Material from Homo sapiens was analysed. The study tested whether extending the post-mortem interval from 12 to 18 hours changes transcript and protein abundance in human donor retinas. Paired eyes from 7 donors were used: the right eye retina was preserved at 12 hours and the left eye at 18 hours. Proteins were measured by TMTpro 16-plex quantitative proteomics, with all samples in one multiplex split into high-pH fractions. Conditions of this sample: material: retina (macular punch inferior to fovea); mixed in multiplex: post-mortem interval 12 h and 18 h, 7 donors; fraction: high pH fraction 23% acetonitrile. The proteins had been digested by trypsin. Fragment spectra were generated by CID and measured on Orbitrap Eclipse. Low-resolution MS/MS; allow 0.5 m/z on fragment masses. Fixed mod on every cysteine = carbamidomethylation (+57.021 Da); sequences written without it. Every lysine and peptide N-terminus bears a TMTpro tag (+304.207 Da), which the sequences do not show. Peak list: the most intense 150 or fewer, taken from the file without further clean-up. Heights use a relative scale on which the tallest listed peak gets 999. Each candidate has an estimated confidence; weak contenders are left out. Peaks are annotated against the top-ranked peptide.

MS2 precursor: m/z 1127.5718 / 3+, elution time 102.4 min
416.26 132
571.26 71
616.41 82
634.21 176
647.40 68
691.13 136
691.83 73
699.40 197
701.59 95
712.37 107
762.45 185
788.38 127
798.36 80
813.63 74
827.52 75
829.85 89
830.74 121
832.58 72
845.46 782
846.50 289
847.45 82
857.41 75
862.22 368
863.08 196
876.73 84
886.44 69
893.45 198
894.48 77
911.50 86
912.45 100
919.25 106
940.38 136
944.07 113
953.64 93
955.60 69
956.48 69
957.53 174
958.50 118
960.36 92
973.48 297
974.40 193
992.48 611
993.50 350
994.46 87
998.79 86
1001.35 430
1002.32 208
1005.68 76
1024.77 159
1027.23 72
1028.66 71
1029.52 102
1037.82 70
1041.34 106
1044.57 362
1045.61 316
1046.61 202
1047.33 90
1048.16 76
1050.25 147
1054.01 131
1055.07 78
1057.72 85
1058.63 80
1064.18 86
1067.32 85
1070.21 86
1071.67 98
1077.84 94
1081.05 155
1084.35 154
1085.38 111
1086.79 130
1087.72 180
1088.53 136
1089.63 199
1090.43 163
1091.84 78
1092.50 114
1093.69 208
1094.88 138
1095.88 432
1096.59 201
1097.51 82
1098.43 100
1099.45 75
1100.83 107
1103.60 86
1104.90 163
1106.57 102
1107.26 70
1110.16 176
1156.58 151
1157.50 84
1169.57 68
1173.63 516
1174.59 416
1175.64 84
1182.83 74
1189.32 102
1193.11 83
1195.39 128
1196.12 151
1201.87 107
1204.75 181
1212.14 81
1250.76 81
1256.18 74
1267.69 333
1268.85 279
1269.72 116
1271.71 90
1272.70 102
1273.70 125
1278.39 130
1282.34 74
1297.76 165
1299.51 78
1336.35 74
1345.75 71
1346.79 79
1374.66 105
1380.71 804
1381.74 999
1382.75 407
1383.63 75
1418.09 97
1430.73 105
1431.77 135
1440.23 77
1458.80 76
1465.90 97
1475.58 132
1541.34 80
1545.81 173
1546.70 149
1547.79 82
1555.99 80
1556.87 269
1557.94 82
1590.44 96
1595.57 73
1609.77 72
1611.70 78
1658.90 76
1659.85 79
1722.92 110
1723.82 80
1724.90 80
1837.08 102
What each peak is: y3 = 416.26 | y5 = 616.41 | y7 = 788.38 | y8 = 845.46 | y9 = 973.48 | y10 = 1044.57 | y11 = 1173.63 | y12 = 1272.70 | y14 = 1430.73 | y15 = 1545.81 | y16 = 1658.90 | y16^2 = 829.85 | y17^2 = 886.44 | y18^2 = 944.07 | y19^2 = 1001.35 | y20^2 = 1057.72 | y22^2 = 1195.39 | b3 = 647.40 | b4 = 762.45 | b5 = 893.45 | b6 = 992.48 | b8 = 1267.69 | b9 = 1380.71 | b11 = 1609.77 | b12 = 1722.92 | b12^2 = 862.22 | b19^2 = 1204.75 | y8-H2O = 827.52 | y9-H2O = 955.60 | y11-NH3 = 1156.58 | b7-NH3 = 1103.60 | b17-H2O^2 = 1095.88 | y8 iso1 = 846.50 | b5 iso1 = 894.48 | y9 iso1 = 974.40 | b6 iso1 = 993.50 | y11-NH3 iso1 = 1157.50 | y11 iso1 = 1174.59 | y15 iso1 = 1546.70 | y16 iso1 = 1659.85 | b12 iso1 = 1723.82
Candidate: NVEDMVQFINN[+0.9840]ILDGTVEAQGGDSILQR
How sure: 0.65
Close rivals: NVEDMVQFIN[+0.9840]NILDGTVEAQGGDSILQR, probability 0.25
Source protein: Protein disulfide-isomerase TMX3 (TMX3, Q96JJ7) | Taxon: Homo sapiens | Neutral mass: 3379.694 Da